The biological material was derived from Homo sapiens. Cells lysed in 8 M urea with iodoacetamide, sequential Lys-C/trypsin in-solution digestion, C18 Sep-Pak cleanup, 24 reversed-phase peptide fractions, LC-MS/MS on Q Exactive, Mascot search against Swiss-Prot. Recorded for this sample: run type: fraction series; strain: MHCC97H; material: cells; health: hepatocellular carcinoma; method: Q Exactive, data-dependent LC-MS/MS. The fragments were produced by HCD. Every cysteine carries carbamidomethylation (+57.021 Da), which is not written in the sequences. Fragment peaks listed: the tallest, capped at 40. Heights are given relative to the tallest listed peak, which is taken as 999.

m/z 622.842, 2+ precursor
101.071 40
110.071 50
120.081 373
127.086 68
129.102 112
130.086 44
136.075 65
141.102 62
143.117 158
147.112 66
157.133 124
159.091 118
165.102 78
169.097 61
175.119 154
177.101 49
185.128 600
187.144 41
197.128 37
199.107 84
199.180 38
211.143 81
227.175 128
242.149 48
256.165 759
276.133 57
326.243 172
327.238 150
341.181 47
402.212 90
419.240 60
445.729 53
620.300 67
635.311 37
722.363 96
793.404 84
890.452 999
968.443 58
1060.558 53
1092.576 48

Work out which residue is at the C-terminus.
Arginine (R).

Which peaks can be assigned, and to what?
- 120.081: immonium F
- 141.102: internal PA-28
- 157.133: a2
- 169.097: internal PA
- 175.119: y1
- 185.128: b2
- 197.128: internal VP
- 242.149: internal AAV
- 256.165: b3
- 341.181: internal PATA
- 402.212: y3-17
- 419.240: y3
- 445.729: y8(2+)
- 722.363: y6
- 793.404: y7
- 890.452: y8
- 1060.558: y10

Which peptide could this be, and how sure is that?
IAAVPATAMPFR
Est. probability: 99%